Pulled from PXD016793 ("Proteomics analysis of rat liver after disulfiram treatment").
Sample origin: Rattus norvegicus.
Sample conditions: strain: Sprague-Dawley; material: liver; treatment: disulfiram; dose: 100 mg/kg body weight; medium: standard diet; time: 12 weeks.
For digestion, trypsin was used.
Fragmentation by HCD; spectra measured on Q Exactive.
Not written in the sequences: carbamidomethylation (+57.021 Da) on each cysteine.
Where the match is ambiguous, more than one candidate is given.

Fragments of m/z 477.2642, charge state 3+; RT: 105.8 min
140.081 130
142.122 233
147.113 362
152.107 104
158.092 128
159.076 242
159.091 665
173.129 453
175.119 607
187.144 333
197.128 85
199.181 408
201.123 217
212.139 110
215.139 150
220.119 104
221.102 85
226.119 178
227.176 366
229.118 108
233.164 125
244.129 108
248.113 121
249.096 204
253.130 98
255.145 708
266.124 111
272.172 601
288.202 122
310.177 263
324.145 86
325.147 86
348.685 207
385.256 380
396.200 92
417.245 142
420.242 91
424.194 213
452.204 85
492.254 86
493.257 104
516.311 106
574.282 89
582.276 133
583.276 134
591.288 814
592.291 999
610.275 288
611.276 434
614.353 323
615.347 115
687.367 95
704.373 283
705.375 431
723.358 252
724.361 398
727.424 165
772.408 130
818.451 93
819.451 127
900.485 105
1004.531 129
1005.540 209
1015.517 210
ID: LTSIDKW(ox)FLYK (leaning, 70%)
Ion assignments:
- y1, 147.11
- y2, 310.18
- y5, 772.41
- y6, 900.49
- y7, 1015.52
- b2, 215.14
- b2-18, 197.13
- a2, 187.14
- Imm-W, 159.09